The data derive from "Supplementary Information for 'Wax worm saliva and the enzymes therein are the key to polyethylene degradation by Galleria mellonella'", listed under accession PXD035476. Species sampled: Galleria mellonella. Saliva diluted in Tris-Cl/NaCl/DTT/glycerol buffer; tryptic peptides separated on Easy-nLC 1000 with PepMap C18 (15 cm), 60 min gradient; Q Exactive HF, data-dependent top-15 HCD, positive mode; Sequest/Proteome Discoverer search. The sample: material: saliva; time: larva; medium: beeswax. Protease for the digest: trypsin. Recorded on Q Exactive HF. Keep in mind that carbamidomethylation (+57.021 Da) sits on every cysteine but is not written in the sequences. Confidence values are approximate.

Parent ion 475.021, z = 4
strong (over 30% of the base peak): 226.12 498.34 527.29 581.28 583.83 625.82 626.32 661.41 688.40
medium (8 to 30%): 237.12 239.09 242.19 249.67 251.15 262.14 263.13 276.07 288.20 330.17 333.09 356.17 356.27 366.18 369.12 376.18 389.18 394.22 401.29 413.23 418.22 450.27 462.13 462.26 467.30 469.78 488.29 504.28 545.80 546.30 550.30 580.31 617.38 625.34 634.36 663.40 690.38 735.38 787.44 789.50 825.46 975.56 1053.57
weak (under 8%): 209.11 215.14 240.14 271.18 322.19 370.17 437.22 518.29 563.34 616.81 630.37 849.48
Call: KLPQYTLDLHAIKNDK
Probability correct: 0.99
Chemical formula: C86H141N23O25
Theoretical neutral mass: 1896.0469 Da
Matched intensity: 33%
Bond coverage: 11 of 15
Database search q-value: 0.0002
Measured neutral mass: 1896.055 Da
Stretches of unproven order: K1-L2, P3-Q4, A11-I12, D15-K16
Peak annotations:
242.19 b2+
262.14 y2+
322.19 int(LHA)
330.17 int(TLD)
366.18 int(DLH)
376.18 y3+
389.18 int(PQY)
413.23 y7++
437.22 int(DLHA)
450.27 b4-NH3+
467.30 b4+
469.78 y8++
504.28 y4+
518.29 y9-H2O++
527.29 y9++
583.83 y10++
630.37 b5+
634.36 y11++
688.40 y6+
825.46 y7+
1053.57 y9+